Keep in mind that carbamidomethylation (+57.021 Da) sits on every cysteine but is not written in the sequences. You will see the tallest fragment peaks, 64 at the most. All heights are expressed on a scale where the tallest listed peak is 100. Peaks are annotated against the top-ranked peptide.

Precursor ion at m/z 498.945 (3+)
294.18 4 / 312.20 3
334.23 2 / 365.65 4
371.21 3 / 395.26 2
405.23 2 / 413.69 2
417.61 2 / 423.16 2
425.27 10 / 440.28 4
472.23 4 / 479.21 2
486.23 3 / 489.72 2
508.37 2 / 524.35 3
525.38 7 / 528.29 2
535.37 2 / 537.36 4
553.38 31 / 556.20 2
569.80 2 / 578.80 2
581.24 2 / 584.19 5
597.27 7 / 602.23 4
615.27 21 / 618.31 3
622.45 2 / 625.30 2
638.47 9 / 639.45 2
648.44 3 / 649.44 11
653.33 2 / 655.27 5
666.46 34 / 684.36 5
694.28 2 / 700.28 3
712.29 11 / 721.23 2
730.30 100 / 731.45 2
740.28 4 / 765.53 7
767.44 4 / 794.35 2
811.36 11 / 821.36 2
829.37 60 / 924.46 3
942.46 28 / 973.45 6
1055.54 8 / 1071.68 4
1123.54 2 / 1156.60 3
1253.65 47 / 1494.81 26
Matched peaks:
  365.65 y6(2+)
  371.21 y3
  425.27 internal LPTI
  440.28 b4
  486.23 y4
  525.38 a5
  535.37 b5-18
  553.38 b5
  569.80 y10-18(2+)
  578.80 y10(2+)
  597.27 y5-18
  615.27 y5
  618.31 y11-18(2+)
  638.47 a6
  648.44 b6-18
  666.46 b6
  712.29 y6-18
  730.30 y6
  765.53 b7
  811.36 y7-18
  829.37 y7
  924.46 y8-18
  942.46 y8
  1055.54 y9
  1156.60 y10
  1253.65 y11
  1494.81 p
Peptide: KLPTILVDEDSHK [firm]
Modifications: none
Molecular formula: C66H111N17O22
Monoisotopic mass: 1493.8090 Da
Intensity explained: 80%
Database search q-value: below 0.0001
Measured neutral mass: 1493.813 Da

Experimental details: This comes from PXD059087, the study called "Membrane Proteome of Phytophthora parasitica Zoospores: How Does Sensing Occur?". Derived from Phytophthora nicotianae. The sample: material: zoospore flagella membrane fraction; time: zoospore stage; medium: V8 liquid medium, then 2% water agar for 7 days, zoospores released in water; extract: membrane-enriched (Mem-PER), SDS-PAGE gel band in-gel tryptic digest. Digestion enzyme: trypsin. Acquisition was done on timsTOF Pro.